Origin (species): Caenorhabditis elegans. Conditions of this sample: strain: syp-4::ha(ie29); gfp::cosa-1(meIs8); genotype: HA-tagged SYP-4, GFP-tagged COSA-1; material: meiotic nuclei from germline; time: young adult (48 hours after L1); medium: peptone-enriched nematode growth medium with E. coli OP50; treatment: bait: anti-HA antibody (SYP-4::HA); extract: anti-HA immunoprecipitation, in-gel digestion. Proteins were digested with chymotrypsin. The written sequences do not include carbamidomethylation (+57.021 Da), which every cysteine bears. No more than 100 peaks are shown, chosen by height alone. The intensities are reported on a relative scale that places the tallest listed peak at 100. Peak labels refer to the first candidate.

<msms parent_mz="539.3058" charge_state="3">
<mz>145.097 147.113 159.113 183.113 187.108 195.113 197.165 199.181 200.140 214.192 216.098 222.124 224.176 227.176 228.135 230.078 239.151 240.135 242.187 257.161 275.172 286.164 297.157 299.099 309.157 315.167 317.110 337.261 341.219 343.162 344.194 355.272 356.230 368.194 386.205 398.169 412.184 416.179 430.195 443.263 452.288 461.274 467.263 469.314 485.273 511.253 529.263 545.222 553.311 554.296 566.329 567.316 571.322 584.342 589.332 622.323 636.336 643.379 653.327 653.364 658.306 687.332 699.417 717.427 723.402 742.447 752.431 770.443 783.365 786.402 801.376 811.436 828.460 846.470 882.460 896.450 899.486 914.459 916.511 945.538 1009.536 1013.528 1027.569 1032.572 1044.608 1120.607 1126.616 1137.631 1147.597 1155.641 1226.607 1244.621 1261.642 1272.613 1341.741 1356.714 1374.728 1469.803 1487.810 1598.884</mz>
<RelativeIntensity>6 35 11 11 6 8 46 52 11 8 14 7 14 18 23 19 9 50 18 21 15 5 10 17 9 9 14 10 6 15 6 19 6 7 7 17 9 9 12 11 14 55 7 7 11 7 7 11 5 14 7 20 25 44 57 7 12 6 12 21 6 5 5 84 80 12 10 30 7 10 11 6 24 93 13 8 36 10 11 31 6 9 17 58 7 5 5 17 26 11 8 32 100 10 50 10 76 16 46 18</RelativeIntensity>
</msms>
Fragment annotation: 147.11 y1 +K, 275.17 y2 +Q, 461.27 y4 +VS, 589.33 y5 +Q, 717.43 y6 +K, 846.47 y7 +E, 945.54 y8 +V, 1032.57 y9 +S, 1147.60 y10 +D, 1261.64 y11 +N, 1374.73 y12 +I, 1487.81 y13 +L, 242.19 b2 +KL, 355.27 b3 +I, 469.31 b4 +N, 584.34 b5 +D, 770.44 b7 +SV, 899.49 b8 +E, 1155.64 b10 +KQ, 1341.74 b12 +VS, 1469.80 b13 +Q, 257.16 y2-H2O, 344.19 y3-H2O, 443.26 y4-H2O, 571.32 y5-H2O, 286.16 y5-H2O++, 699.42 y6-H2O, 828.46 y7-H2O, 1244.62 y11-NH3, 622.32 y11-H2O++, 1356.71 y12-H2O, 224.18 b2-H2O, 337.26 b3-H2O, 452.29 b4-NH3, 566.33 b5-H2O, 567.32 b5-NH3, 653.36 b6-H2O, 752.43 b7-H2O, 882.46 b8-NH3, 1137.63 b10-H2O, 214.19 a2, 742.45 a7, 159.11 SV-CO internal, 187.11 SV internal, 199.18 LI-CO internal, 200.14 IN-CO internal, 216.10 SQ internal, 227.18 LI internal, 228.14 IN internal, 230.08 ND internal, 297.16 QVS-H2O internal, 299.10 NDS-H2O internal, 315.17 QVS internal, 317.11 NDS internal, 341.22 LIN internal, 343.16 IND internal, 356.23 KQV internal, 368.19 EKQ-H2O internal, 386.21 EKQ internal, 416.18 NDSV internal, 430.20 INDS internal, 485.27 VEKQ internal
Sequence: KLINDSVEKQVSQK (prob. 0.99)
Bond coverage: 12 of 13
Taxon: Caenorhabditis elegans
Measured neutral mass: 1614.896 Da
Cleavage: one end was not made by the enzyme
Order not fixed by the main ion series: V11-S12